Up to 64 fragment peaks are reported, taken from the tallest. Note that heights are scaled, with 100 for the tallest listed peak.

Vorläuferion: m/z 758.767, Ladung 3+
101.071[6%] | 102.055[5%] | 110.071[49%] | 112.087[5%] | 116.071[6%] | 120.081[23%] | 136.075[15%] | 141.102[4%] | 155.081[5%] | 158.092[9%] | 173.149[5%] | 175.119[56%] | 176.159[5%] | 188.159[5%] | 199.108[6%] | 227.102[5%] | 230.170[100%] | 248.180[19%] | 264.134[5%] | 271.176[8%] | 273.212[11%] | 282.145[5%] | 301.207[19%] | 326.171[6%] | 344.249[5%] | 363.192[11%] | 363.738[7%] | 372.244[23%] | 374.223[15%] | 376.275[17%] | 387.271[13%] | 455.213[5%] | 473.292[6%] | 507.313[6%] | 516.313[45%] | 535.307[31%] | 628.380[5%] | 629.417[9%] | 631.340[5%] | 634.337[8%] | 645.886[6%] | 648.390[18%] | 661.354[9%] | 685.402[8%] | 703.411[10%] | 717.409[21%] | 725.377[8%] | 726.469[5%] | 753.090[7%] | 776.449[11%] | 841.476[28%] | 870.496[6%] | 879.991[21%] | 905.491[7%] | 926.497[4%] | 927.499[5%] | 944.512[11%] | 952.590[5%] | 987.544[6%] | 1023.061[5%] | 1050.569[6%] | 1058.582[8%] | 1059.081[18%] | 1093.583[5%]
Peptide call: (+229.16)-AAYLQENGK(+229.16)PLDEVLR
Probability correct: 99%
Alternatives: -
Modifications: a TMT 6/10/11-plex tag on the N-terminus and a TMT 6/10/11-plex tag on K9 | Molecular formula: C96[13C]8H170N24[15N]2O30 | Monoisotopic mass: 2273.2785 Da | Protein match: Annexin A1 (Anxa1, P10107) | Observed mass: 2273.279 Da | Order not fixed by the main ion series: G8-K9, P10-L11, V14-L15
Identified fragments: immonium Q (101.071) | immonium E (102.055) | immonium R-NH3 (112.087) | immonium Y (136.075) | y1-NH3 (158.092) | y1 (175.119) | cleaved tag (230.170) | y2-NH3 (271.176) | a1 (273.212) | b1 (301.207) | internal-PLD (326.171) | a2 (344.249) | b2 (372.244) | y3 (387.271) | internal-PLDE (455.213) | a3 (507.313) | y4 (516.313) | b3 (535.307) | y9 2+ (628.380) | y5 (631.340) | b4 (648.390) | y10 2+ (685.402) | b9 2+ (717.409) | precursor-NH3 3+ (753.090) | b5 (776.449) | y7 (841.476) | y13 2+ (870.496) | b12 2+ (879.991) | b6 (905.491) | b13 2+ (944.512) | y15 2+ (987.544)

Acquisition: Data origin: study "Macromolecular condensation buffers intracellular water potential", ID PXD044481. The specimen is from Mus musculus. Sample details: material: primary lung fibroblasts; tmt channels: control, hypoosmotic, hyperosmotic, low temperature, high temperature (duplicates) mixed in one run. The proteins had been digested by trypsin. How were the spectra acquired? On Q Exactive, using HCD.